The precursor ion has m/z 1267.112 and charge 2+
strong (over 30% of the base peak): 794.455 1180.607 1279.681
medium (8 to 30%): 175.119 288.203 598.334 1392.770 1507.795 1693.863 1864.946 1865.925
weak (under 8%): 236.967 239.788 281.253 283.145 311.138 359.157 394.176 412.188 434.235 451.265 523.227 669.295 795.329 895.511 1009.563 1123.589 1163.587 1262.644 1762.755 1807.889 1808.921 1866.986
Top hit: FYTEQGNWDLVGNNTPVFYLR
Conf.: 99%
Matched intensity: 92% | Bonds covered: 17 of 20 | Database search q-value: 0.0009 | Taxon: Pseudomonas aeruginosa
Explained peaks: 175.119: y1; 288.203: y2; 451.265: y3; 598.334: y4; 794.455: y6; 895.511: y7; 1009.563: y8; 1123.589: y9; 1180.607: y10; 1279.681: y11; 1392.770: y12; 1507.795: y13; 1693.863: y14; 1807.889: y15; 1864.946: y16; 311.138: b2; 412.188: b3; 669.295: b5; 434.235: y3-NH3; 1163.587: y10-NH3; 1262.644: y11-NH3; 394.176: b3-H2O; 523.227: b4-H2O; 283.145: a2; 359.157: internal-TEQ

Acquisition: Source species: Pseudomonas aeruginosa BWHPSA046. Experimental condition: strain: PAO1; material: total cell lysate; extract: streptavidin enrichment of desthiobiotin-clicked proteins. enzyme=trypsin. Recorded on Q Exactive Plus. Multiply charged fragments may be listed at their singly charged m/z, since the data were charge-deconvoluted.